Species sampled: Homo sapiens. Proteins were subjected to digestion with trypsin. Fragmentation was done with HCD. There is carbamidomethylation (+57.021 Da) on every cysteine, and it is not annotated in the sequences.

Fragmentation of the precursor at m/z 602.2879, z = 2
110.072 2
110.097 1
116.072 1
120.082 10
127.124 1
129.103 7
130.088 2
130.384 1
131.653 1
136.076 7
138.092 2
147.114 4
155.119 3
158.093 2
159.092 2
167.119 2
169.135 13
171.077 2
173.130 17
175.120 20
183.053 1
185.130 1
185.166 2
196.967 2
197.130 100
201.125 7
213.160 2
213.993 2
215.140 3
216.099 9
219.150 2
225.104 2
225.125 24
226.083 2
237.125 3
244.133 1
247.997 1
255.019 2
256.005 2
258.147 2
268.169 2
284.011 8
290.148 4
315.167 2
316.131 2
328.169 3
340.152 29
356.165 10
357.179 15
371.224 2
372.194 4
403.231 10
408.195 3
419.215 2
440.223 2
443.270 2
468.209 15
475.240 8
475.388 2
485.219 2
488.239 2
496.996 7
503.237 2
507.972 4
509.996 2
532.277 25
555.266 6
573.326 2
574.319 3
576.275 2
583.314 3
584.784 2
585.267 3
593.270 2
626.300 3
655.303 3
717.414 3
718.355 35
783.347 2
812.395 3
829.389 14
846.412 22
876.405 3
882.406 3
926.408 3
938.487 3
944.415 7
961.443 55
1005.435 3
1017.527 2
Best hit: (ac)-TVDQWEIDR, 99%
Modifications: acetylation on the N-terminus | Molecular formula: C52H78N14O19 | Calculated monoisotopic mass: 1202.5568 Da | Precursor error: +3.7 ppm | Explained intensity: 43% | Backbone bonds with an ion: 7 of 8 | Source protein: Tyrosine-protein kinase FRK (FRK, P42685) | Position in protein: 223-231 | Species: Homo sapiens | Neutral mass: 1202.561 Da | Stretches of unproven order: T1-V2
Identified fragments: [(116.072, "a1+"), (158.093, "y1-NH3+"), (159.092, "W immonium"), (175.120, "y1+"), (215.140, "a2+"), (225.125, "b2-H2O+"), (290.148, "y2+"), (316.131, "int. WE"), (340.152, "b3-H2O+"), (403.231, "y3+"), (468.209, "b4-H2O+"), (532.277, "y4+"), (718.355, "y5+"), (783.347, "b6-H2O+"), (829.389, "y6-NH3+"), (846.412, "y6+"), (944.415, "y7-NH3+"), (961.443, "y7+")]